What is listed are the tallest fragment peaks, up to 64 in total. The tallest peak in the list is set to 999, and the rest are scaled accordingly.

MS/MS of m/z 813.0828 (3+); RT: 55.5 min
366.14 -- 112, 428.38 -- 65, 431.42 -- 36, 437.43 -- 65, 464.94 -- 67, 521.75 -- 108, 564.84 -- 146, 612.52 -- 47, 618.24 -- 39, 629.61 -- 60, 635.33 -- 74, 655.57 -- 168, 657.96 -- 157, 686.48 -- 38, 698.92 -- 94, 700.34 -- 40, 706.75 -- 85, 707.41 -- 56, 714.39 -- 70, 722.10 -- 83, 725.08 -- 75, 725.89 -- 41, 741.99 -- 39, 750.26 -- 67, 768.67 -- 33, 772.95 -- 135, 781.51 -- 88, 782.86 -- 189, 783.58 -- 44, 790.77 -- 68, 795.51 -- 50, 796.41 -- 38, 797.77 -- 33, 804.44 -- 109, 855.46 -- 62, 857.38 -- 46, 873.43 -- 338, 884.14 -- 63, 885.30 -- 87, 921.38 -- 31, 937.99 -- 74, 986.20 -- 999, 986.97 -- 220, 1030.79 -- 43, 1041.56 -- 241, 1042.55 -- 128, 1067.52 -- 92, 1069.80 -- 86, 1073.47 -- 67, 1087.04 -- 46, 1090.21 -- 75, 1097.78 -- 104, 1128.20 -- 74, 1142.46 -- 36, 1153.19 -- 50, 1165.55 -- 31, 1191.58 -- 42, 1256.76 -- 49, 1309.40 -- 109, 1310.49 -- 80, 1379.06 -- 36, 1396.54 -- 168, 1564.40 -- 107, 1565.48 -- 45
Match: IQNDGPVTIELESPAPGTATSDPK (90%)
Modified residues: none; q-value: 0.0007; Protein match: D-aminoacyl-tRNA deacylase 1 (DTD1, Q8TEA8); Position in protein: 135-158; Species: Homo sapiens; Precursor neutral mass: 2436.227 Da; Order taken from the database: I1-V7, T8-I9, L11-E12, P14-A15, P16-T18, A19-D22, P23-K24
Fragment matches: y9+ 873.43; y11+ or y21++ 1041.56; b15++ 782.86; b12++ 655.57; b13+ 1396.54; y12++ 564.84; b12+ 1309.40; b22++ 1097.78; b13++ 698.92; b10+ 1067.52; b12+ M+1 1310.49; y15++ 750.26; y9-H2O+ 855.46; y17++ 857.38; y6+ 618.24; b9-NH3+ 921.38

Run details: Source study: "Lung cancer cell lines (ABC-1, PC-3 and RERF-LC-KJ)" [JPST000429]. The sample was obtained from Homo sapiens. Recorded for this sample: strain: RERF-LC-KJ; material: cells; health: lung adenocarcinoma. Digestion of the proteins employed trypsin. Instrument: LTQ Orbitrap (fragmentation by CID). Fragment m/z values are accurate only to about 0.5.